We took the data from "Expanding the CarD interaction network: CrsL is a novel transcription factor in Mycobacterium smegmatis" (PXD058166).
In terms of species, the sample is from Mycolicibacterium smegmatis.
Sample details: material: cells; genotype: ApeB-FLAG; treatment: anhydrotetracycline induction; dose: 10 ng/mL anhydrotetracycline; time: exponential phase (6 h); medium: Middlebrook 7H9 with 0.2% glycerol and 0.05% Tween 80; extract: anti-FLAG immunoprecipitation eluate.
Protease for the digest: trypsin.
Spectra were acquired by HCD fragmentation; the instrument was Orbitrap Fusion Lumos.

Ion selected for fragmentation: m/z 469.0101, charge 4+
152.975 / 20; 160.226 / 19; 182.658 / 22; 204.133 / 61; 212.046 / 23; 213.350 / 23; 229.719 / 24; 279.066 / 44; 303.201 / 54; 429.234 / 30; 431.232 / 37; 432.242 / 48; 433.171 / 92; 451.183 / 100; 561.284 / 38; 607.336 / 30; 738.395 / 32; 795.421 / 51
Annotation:
204.133,y2
303.201,y3
432.242,y4
561.284,y5
607.336,b11²⁺
738.395,y13²⁺
795.421,y14²⁺
Peptide: GLINTVHHLVEVEEVGK (fairly confident, 90%)
Modifications: none; Elemental formula: C83H137N23O26; Precursor mass error: +0.4 ppm; Bonds covered: 7 of 16; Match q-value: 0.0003; From protein: Large ribosomal subunit protein uL30 (rpmD, A0QSG7); Residues: 45-61; Species: Mycolicibacterium smegmatis; Order not fixed by the main ion series: G1-I3, T5-E11, G16-K17